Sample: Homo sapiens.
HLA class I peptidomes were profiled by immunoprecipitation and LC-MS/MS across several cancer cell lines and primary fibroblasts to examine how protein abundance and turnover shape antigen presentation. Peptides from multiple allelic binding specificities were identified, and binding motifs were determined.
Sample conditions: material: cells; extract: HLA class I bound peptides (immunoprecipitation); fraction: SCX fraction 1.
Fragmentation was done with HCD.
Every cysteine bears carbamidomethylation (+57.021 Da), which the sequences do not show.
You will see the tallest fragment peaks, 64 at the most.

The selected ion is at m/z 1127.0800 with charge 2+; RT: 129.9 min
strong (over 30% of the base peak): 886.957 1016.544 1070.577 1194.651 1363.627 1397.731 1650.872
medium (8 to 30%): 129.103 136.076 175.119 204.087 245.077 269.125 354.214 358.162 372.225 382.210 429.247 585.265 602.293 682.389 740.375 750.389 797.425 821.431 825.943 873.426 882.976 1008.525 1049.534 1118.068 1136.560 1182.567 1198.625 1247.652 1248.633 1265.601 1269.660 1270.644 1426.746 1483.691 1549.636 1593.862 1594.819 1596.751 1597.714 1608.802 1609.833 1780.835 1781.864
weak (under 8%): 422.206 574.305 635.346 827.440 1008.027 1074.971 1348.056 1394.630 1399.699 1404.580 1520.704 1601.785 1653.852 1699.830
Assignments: 129.103 [y1-H2O] | 136.076 [Imm-Y] | 269.125 [int PGN] | 354.214 [y4-H2O] | 372.225 [y4] | 382.210 [int PGNI] | 429.247 [y5] | 585.265 [b6-NH3] | 602.293 [b6] | 635.346 [y15 2+] | 682.389 [y8] | 797.425 [y19 2+] | 825.943 [y20 2+] | 1008.027 [y24-NH3 2+] | 1008.525 [y24-NH3 2+ isotope] | 1016.544 [y24 2+] | 1070.577 [y12] | 1118.068 [precursor-NH3 2+] | 1198.625 [y14] | 1269.660 [y15] | 1397.731 [y17] | 1593.862 [y19] | 1650.872 [y20]
Possible sequences:
1) GYPGNIGPVGAAGAPGPHGPVGPAGK at M+1 (good, 90%)
Theoretical neutral mass: 2251.1498 Da; Matched intensity: 45%; Protein: Collagen alpha-2(I) chain (COL1A2, P08123); Position in protein: 949-974; Organism: Homo sapiens; Order not shown by the fragments: G1-Y2, P3-I6, P8-V9, G10-A11, G13-A14, P15-H18, G19-V21, P23-K26